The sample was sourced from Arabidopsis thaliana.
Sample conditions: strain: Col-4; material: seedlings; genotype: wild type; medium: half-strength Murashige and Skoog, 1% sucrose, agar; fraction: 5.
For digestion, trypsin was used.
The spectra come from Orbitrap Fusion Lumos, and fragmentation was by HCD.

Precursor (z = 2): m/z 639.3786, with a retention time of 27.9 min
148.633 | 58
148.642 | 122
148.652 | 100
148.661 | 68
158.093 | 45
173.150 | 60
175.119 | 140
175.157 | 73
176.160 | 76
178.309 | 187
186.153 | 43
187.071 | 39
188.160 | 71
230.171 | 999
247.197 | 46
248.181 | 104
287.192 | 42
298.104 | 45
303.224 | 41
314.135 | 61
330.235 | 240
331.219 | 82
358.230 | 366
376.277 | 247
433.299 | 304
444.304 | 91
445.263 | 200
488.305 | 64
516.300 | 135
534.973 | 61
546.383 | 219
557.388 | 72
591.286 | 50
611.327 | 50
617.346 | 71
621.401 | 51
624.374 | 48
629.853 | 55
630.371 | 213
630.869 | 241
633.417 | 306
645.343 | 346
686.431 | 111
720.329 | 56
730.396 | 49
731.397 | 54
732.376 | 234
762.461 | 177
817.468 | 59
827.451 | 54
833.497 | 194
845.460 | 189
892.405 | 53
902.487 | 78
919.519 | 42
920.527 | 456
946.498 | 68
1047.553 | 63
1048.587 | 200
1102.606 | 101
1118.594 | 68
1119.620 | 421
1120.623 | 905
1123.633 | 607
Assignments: y1 +K(+229.16) = 376.28; y2 +G = 433.30; y3 +L = 546.38; y4 +S = 633.42; y5 +E = 762.46; y6 +A = 833.50; y7 +S = 920.53; b1 +(+229.16)-Q = 358.23; b2 +S = 445.26; b3 +A = 516.30; b4 +E = 645.34; b5 +S = 732.38; b6 +L = 845.46; b7 +G = 902.49; b6-H2O = 827.45; a1 = 330.24; a3 = 488.31; a4 = 617.35; a6 = 817.47; p-H2O++ = 630.37; p-NH3++ = 630.87; tag ion = 230.17
Candidate: (+229.16)-QSAESLGK(+229.16) [very strong]
Precursor error: +2.6 ppm
Explained intensity: 53%
Observed mass: 1276.743 Da
Order taken from the database: none
Looks chimeric with: (+229.16)-TILEQSNSR (2+), giving y1 = 175.12; b2 = 444.30; b3 = 557.39; y5 = 591.29; b4 = 686.43; y6 = 720.33; y8 = 946.50; b8 = 1102.61